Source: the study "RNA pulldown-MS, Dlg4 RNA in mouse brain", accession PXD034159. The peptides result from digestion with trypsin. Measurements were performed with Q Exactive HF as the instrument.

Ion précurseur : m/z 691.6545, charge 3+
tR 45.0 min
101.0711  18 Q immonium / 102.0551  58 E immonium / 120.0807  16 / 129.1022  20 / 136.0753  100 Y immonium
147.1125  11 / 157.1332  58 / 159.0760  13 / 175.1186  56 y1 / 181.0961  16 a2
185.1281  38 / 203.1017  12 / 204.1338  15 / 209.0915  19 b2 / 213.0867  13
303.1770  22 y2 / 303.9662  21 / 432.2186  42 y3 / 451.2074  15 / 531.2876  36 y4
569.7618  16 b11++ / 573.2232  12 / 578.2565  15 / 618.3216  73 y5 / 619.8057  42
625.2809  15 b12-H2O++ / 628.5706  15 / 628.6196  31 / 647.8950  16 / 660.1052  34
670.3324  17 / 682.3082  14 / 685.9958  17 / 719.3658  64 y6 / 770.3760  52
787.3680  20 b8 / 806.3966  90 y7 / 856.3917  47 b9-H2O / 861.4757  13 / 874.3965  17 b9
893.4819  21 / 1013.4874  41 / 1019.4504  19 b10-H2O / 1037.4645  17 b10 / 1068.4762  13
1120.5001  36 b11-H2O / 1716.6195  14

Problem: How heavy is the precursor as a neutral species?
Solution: Neutral mass = 3 × (m/z − 1.00728) = 2071.942 Da.

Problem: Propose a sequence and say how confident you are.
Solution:
#1 (-17.03)-QPPGSHLSSYTESTSVEQR (firm)

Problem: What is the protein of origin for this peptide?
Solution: Uncharacterized protein KIAA1671 (Kiaa1671, Q8BRV5), residues 75 to 93; it is shared, with other genes numbering 1.

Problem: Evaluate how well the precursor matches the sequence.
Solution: We calculate m/z 691.6555, so the error is -1.4 ppm.

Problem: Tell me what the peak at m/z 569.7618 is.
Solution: At m/z 569.7618 the ion is b11++, which denotes the first 11 residues (QPPGSHLSSYT), charge 2+.

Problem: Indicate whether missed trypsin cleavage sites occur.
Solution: Zero missed sites.